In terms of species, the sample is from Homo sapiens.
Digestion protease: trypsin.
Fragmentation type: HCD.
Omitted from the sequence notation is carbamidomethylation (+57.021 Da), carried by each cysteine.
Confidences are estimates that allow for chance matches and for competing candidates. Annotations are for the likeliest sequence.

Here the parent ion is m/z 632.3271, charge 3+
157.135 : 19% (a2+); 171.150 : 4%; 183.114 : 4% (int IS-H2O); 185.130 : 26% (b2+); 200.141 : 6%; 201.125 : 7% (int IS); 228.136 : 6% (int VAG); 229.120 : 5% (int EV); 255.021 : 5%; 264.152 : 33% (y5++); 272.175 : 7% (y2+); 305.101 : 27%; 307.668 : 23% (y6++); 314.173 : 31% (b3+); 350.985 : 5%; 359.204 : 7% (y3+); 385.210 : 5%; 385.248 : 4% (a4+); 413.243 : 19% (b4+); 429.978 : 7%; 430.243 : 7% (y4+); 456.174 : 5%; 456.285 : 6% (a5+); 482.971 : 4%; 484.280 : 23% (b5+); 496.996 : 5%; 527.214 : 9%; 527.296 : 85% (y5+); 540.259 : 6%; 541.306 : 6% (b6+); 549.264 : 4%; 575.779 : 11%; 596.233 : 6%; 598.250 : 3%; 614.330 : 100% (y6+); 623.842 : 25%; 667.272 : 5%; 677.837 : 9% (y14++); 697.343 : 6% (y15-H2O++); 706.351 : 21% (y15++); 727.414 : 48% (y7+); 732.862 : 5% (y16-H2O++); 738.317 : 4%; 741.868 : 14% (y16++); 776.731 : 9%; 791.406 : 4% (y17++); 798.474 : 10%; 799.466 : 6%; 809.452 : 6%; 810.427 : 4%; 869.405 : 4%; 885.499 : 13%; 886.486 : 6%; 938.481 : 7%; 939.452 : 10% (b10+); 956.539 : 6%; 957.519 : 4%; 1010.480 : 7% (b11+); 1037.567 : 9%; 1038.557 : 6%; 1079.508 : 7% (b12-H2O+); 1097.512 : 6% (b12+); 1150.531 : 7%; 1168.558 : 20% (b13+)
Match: ALEVAGPDGQ[+0.9840]ASAISPASPR, very high, 99%
Modified residues: deamidation on Q10
Molecular formula: C80H131N23O30
Calculated monoisotopic mass: 1893.9432 Da
Intensity explained: 70%
Cleavages seen: 14 of 19
Source protein: Break repair meiotic recombinase recruitment factor 1 (BRME1, Q0VDD7)
Residues: 353-372
Taxon: Homo sapiens